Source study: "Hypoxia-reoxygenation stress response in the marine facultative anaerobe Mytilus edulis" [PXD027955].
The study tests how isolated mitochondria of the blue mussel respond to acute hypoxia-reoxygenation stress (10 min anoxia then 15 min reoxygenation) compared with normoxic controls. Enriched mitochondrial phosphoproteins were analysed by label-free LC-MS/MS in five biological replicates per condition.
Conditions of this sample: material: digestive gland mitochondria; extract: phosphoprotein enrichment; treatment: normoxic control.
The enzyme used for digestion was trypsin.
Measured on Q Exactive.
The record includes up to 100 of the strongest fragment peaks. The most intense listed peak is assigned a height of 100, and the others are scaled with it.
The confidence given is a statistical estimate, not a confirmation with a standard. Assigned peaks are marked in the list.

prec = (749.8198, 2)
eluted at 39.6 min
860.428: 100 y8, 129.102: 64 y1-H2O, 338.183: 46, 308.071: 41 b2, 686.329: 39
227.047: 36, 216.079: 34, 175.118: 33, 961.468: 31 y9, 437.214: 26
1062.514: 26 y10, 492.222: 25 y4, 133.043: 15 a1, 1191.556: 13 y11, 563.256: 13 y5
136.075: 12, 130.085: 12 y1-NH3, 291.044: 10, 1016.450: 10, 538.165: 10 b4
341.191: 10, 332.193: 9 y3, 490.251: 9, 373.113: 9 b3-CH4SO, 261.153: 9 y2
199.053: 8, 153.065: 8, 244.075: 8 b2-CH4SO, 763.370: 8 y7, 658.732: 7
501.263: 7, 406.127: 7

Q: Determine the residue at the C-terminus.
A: K (lysine).

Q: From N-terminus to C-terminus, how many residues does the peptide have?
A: 13 residues.

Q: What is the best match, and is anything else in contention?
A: C[Carbamidomethyl]M[Oxidation]ETTPSLAC[Carbamidomethyl]ANK
Confidence: 0.99
Not ruled out: none in contention

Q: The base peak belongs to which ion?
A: That's y8 at m/z 860.428, in other words the last 8 residues (PSLACANK), charge 1+.

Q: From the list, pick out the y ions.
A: y2, y3, y4, y5, y7, y8, y9, y10 and y11.